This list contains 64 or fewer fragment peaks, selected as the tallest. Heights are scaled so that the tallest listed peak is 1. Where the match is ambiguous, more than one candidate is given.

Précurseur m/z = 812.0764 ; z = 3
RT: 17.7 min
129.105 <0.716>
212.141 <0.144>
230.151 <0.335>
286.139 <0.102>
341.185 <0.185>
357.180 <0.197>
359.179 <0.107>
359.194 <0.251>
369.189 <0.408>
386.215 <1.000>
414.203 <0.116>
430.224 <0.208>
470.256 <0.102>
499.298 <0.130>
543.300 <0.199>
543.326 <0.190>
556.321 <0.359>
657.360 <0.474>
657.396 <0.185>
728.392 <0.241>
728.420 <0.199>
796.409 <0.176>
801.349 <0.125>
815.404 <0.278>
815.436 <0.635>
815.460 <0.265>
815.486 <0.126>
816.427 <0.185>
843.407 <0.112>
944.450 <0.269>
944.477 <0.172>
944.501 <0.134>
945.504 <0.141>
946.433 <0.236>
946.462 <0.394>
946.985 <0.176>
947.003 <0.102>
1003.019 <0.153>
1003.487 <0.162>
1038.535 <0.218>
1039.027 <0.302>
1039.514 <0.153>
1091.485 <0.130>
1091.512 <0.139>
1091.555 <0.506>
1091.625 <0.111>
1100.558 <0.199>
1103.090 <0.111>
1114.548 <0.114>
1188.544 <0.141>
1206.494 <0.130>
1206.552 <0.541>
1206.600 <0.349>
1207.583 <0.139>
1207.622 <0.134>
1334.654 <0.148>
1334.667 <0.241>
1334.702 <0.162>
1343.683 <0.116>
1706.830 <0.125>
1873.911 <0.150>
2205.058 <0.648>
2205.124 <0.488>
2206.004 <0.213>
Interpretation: TKEALGGADSGLKDFESATGIPNR (prob. 99%)
PTMs: none; Chemical formula: C103H168N30O38; Calculated mass: 2433.2136 Da; Mass error: -2.5 ppm; Neutral mass: 2433.207 Da; Order not fixed by the main ion series: T1-K2, S10-L12, A18-T19, P22-R24
Labelled peaks: y_3+ 386.215, y_22+ 2205.058, y_8+ 815.436, y_11+ 1206.552, y_10+ 1091.555, b_7+ 657.360, y_3-NH3+ 369.189, y_19++ 946.462, y_5+ 556.321, b_2+ 230.151, b_3+ 359.194, b_8+ 728.392, y_12+ 1334.667, y_21++ 1038.535, b_4+ 430.224, b_12+ 1100.558, b_3-H2O+ 341.185, y_15++ 796.409, y_9+ 944.477, y_20++ 1003.019, y_19-H2O+ 1873.911, b_2-H2O+ 212.141, y_11-H2O+ 1188.544, y_4+ 499.298, b_17+ 1706.830, b_14+ 1343.683, b_9+ 843.407

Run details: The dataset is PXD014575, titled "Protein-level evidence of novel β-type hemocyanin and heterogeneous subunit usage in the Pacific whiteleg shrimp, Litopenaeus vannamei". The sample originates from Penaeus vannamei. The sample: material: hemolymph. The digest was prepared with trypsin. MS/MS acquired on TripleTOF 5600.